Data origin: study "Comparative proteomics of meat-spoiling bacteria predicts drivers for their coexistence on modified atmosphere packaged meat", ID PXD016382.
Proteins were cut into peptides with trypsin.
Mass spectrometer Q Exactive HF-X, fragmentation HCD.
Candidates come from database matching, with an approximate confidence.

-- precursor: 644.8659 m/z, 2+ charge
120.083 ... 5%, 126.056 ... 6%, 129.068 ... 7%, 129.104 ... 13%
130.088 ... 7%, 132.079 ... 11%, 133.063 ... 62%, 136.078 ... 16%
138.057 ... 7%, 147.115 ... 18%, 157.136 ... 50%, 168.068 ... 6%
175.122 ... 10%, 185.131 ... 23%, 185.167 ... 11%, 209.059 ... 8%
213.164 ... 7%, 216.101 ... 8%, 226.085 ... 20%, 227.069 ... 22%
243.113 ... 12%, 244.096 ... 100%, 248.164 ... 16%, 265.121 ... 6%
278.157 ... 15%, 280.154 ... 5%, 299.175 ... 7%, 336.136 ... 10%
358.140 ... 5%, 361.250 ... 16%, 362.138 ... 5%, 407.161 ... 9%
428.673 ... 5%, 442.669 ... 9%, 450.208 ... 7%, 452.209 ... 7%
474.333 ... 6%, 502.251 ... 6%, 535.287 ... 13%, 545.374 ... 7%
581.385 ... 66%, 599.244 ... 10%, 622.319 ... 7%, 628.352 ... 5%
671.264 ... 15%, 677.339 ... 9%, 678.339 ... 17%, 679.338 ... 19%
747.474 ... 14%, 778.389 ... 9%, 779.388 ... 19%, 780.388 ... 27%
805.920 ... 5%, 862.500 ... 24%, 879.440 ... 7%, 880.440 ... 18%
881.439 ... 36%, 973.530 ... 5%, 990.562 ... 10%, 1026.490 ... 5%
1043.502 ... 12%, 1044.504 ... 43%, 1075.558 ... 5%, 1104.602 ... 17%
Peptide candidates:
1. ALNQDTTAIITK	0.50
2. AINQDTTAIITK	0.50
The sequence fits with Ile and with Leu.
Precursor neutral mass: 1287.717 Da
What each peak is under the best match: y1 147.115, y2 248.164, y3 361.250, y4 474.333, y5 545.374, y7 747.474, y8 862.500, y9 990.562, y10 1104.602, b2 185.131, b3 299.175, y1-H2O 129.104, y1-NH3 130.088, y9-NH3 973.530, a2 157.136, internal-NQD 358.140